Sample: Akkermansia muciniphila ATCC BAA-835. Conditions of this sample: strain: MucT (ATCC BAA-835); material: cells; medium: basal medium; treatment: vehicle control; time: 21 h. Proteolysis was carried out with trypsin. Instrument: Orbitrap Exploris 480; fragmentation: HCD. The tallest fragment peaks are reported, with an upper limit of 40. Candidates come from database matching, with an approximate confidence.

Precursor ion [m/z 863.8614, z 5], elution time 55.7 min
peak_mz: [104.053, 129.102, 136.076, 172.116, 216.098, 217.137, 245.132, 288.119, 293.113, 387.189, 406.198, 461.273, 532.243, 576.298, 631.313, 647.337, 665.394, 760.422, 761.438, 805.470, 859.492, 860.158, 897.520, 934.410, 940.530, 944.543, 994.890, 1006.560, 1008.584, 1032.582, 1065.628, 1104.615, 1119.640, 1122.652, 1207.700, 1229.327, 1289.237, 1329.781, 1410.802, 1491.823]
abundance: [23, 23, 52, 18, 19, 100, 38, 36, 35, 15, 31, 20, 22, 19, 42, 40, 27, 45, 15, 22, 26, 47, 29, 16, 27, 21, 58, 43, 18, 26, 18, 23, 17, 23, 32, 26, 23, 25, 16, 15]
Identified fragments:
461.27: y4
576.30: y5 +D
647.34: y6 +A
760.42: y7 +L
859.49: y8 +V
1006.56: y9 +F
1119.64: y10 +L
1329.78: y12 +PL
665.39: y12^2
944.54: y16^2
1008.58: y17^2 +K
1122.65: y19^2 +DI
1207.70: y21^2 +GI
805.47: y21^3
1289.24: y22^2 +Y
897.52: y23^3 +L
940.53: y24^3 +E
1491.82: y25^2 +Y
994.89: y25^3
1032.58: y26^3 +I
245.13: b2 +ML
532.24: b5 +TDA
631.31: b6 +V
934.41: b9 +TSD
129.10: y1-H2O
217.14: a2
216.10: SQ internal
288.12: TDA internal
293.11: YE internal
387.19: TDAV internal
406.20: IYE internal
104.05: Imm-M
136.08: Imm-Y
Call: MLTDAVTSDASQIYELYGIDIKPKWFPLLFVLADGKEK
Estimated probability: 99%
Chemical formula: C202H312N44O58S | Species: Akkermansia muciniphila | Observed mass: 4314.271 Da